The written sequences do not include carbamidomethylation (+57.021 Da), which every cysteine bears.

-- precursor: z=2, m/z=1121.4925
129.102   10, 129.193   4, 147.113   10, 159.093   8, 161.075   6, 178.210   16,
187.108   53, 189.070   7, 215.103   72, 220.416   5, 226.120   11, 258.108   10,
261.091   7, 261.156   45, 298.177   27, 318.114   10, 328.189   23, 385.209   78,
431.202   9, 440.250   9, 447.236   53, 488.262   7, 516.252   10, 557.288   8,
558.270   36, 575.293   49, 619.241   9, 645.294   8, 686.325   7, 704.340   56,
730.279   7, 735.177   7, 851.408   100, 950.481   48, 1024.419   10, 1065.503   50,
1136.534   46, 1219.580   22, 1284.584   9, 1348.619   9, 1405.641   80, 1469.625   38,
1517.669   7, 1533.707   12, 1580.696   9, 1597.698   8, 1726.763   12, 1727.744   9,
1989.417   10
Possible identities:
1) DVLGMEQGEM(+15.99)ADVFEQWNK, near certain, 99%
Mods: oxidation on M10 | Chemical formula: C96H144N24O34S2 | Monoisotopic mass: 2240.9718 Da | Precursor error: -0.6 ppm | Backbone bonds with an ion: 15 of 18 | From protein: phosphogluconate dehydrogenase (NADP(+)-dependent, decarboxylating) (L7QVN5) | Position in protein: 11-29 | Measured neutral mass: 2240.970 Da
Peak assignments: 851.408 = y6; 1405.641 = y12-CH4SO; 385.209 = b4; 215.103 = b2; 704.340 = y5; 187.108 = a2; 447.236 = y3; 1065.503 = y8; 575.293 = y4; 950.481 = y7; 1136.534 = y9; 261.156 = y2; 1469.625 = y12; 558.270 = y4-NH3; 328.189 = b3; 1219.580 = y10-CH4SO; 1533.707 = y13-CH4SO; 1726.763 = y14; 258.108 = int. EQ; 516.252 = b5; 129.102 = y1-H2O; 318.114 = int. GME; 147.113 = y1; 1348.619 = y11-CH4SO; 1580.696 = y13-NH3; 1597.698 = y13; 645.294 = b6; 159.093 = imm W; 557.288 = y4-H2O; 189.070 = int. GM; 261.091 = int. ME; 686.325 = y5-H2O; 161.075 = int. GM-CO

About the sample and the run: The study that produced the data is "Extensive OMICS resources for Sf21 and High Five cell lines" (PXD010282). Species in the dataset: Spodoptera frugiperda and Trichoplusia ni. Recorded for this sample: strain: High Five; material: cells; extract: tryptic peptides, high pH reversed-phase prefractionated; method: MaxQuant Andromeda peak list, HCD FTMS. Cleavage enzyme: trypsin. Processing: isotope clusters collapsed and converted to charge 1; other peaks left as measured.